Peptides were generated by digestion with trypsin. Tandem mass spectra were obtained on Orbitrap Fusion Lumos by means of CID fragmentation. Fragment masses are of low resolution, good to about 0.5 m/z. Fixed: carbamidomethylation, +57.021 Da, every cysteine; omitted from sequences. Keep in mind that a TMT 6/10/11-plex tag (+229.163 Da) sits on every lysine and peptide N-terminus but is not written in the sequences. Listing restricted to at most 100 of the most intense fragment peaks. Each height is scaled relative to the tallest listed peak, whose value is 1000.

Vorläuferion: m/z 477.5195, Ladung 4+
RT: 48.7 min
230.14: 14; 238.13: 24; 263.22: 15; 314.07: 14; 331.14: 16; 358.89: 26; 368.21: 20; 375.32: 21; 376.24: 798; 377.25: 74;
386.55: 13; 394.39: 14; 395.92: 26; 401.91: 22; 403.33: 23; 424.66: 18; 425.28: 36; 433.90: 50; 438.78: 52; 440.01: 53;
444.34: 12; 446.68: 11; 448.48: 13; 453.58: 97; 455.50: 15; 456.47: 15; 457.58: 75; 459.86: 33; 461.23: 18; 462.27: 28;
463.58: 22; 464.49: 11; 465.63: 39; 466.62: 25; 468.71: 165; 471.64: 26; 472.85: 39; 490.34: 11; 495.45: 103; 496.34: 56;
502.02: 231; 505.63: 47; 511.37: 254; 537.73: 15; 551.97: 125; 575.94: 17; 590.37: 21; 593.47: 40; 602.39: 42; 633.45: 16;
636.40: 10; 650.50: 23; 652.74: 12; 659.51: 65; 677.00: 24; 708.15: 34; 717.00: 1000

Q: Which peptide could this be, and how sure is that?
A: WHGEHLLTNDVK (near certain)

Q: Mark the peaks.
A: b10(2+) 717.00 | y1 376.24 | b11(3+) 511.37 | b7(2+) 551.97 | b6(2+) 495.45 | y1 13C 377.25 | b9(2+) 659.51 | b8(2+) 602.39 | y6(2+) 459.86 | y3 590.37